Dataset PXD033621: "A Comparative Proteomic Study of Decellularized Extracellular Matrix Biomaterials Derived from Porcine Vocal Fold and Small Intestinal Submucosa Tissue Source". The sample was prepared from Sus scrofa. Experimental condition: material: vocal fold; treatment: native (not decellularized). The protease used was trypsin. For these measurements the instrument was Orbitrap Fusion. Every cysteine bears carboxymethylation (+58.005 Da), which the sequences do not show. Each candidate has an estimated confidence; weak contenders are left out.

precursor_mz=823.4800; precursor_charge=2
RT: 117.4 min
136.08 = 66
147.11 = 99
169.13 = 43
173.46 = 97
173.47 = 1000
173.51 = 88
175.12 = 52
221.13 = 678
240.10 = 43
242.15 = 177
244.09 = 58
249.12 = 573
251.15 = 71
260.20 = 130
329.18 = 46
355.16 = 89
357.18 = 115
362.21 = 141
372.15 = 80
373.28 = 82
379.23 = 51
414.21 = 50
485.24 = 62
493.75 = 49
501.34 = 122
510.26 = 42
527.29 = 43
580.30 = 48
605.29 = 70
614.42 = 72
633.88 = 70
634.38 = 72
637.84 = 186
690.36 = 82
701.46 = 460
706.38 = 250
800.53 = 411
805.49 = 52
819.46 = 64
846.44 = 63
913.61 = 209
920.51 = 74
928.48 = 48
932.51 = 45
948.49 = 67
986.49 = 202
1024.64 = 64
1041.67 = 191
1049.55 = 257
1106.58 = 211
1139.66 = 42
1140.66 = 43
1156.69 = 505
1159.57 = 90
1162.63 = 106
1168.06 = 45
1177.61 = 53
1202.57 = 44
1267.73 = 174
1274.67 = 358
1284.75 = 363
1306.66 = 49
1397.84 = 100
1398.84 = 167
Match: TFIQDQLVSLQILK - 99%
Molecular formula: C76H128N18O22; Monoisotopic mass: 1644.9451 Da; Precursor mass error: +0.2 ppm; Matched intensity: 57%; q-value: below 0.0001; Neutral mass: 1644.945 Da; Order not fixed by the main ion series: T1-F2
Fragment ions:
147.11 y1
221.13 a2
242.15 internal-IQ
244.09 internal-QD
249.12 b2
260.20 y2
329.18 internal-SLQ
357.18 internal-IQD
362.21 b3
372.15 internal-QDQ
373.28 y3
485.24 internal-IQDQ
501.34 y4
605.29 b5
614.42 y5
633.88 y11-H2O 2+
634.38 y11-H2O 2+ iso1
701.46 y6
800.53 y7
846.44 b7
913.61 y8
928.48 b8-NH3
1024.64 y9-NH3
1041.67 y9
1139.66 y10-NH3
1140.66 y10-NH3 iso1
1156.69 y10
1267.73 y11-NH3
1284.75 y11
1397.84 y12
1398.84 y12 iso1
Looks chimeric with: IHYLYLQNNFITELPVESFK/3 at m/z 823.43, with b2 251.15, b3 414.21, y4 510.26, b4 527.29, b5 690.36, y7 819.46, y9 1049.55, y10 1162.63, b10 1306.66